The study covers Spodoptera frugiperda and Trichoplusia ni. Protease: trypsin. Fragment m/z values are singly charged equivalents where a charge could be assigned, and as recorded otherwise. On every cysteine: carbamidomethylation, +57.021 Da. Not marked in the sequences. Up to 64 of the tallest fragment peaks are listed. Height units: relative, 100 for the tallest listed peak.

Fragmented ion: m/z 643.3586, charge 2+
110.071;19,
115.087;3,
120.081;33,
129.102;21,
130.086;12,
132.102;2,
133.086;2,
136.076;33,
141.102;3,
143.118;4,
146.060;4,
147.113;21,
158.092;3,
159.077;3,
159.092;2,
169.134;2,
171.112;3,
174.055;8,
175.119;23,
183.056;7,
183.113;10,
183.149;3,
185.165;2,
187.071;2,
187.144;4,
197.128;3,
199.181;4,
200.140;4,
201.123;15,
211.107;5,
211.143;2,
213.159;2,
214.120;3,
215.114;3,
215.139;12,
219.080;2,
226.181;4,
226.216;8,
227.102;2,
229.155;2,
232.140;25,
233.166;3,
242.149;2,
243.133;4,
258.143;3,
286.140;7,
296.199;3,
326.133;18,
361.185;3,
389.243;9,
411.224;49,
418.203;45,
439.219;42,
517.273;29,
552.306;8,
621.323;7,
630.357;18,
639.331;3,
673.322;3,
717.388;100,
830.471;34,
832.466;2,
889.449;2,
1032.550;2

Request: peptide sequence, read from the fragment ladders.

Precursor (2+) at m/z 643.3586: neutral mass 1284.703 Da.

In the y series, reading runs from the C-terminus and begins at water plus a proton (19.018):
y1 175.119: +156.101 = R
y2 232.140: +57.021 = G
y3 361.185: +129.045 = E
y4 418.203: +57.018 = G
y5 517.273: +99.070 = V
y6 630.357: +113.084 = L/I
y7 717.388: +87.031 = S
y8 830.471: +113.083 = L/I
Mass difference, last y ion to MH+: 455.24 = residues left unassigned

From these steps alone: <gap 455.24>LSLVGEGR. L = Leu or Ile.

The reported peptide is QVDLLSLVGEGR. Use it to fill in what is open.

- QVDL: calculated 455.238, observed 455.24
Whole peptide: calculated 1284.704 Da, measured 1284.703.

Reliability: 0.99
Assignments: 158.092 = y1-NH3 | 159.077 = internal-GE-CO | 175.119 = y1 | 183.113 = internal-LS-H2O | 185.165 = internal-LV-CO | 187.071 = internal-GE | 200.140 = a2 | 201.123 = internal-LS | 211.107 = b2-NH3 | 213.159 = internal-LV | 215.114 = y2-NH3 | 232.140 = y2 | 286.140 = internal-VGE | 326.133 = b3-NH3 | 361.185 = y3 | 418.203 = y4 | 439.219 = b4-NH3 | 517.273 = y5 | 552.306 = b5-NH3 | 630.357 = y6 | 639.331 = b6-NH3 | 717.388 = y7 | 830.471 = y8